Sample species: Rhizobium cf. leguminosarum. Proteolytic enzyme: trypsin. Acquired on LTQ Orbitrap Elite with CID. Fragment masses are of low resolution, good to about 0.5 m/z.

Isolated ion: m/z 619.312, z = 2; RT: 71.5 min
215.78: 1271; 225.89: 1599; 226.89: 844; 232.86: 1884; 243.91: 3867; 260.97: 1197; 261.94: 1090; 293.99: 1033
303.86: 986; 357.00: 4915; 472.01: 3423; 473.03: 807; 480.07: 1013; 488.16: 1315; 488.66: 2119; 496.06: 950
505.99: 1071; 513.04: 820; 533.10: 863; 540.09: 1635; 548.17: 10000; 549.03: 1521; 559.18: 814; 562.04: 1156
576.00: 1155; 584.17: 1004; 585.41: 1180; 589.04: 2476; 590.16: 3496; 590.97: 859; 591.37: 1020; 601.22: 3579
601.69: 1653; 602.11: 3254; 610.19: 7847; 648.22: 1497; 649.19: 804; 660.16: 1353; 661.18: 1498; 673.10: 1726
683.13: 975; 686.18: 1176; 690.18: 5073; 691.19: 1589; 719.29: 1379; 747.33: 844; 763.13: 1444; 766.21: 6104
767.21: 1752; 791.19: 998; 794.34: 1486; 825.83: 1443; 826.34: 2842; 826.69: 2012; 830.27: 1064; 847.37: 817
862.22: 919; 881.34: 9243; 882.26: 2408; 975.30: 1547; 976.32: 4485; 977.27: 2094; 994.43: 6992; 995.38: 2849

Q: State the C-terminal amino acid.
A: Arginine (R).

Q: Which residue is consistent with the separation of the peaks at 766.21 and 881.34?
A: The residue matching the gap of 115.13 is aspartate (D), residue mass 115.03.

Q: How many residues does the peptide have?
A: The peptide has 10 residues.

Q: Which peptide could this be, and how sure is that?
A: NELDFAPLYR [0.90]

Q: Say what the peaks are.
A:
m/z 548.17: y4
m/z 766.21: y6
m/z 881.34: y7
m/z 994.43: y8
m/z 243.91: b2
m/z 357.00: b3
m/z 472.01: b4
m/z 690.18: b6
m/z 225.89: b2-H2O
m/z 673.10: b6-NH3
m/z 610.19: prec-H2O^2
m/z 473.03: b4+i
m/z 549.03: y4+i
m/z 691.19: b6+i
m/z 767.21: y6+i
m/z 995.38: y8+i

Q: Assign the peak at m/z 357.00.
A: At m/z 357.00 the ion is b3, which denotes the first 3 residues (NEL), charge 1+.

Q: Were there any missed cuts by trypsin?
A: Missed cleavages: none.

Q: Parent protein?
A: Molecular chaperone Hsp20 (A4U53_07220, A0A179BDL9, Rhizobium leguminosarum), residues 3 to 12; it is shared, with other genes numbering 6.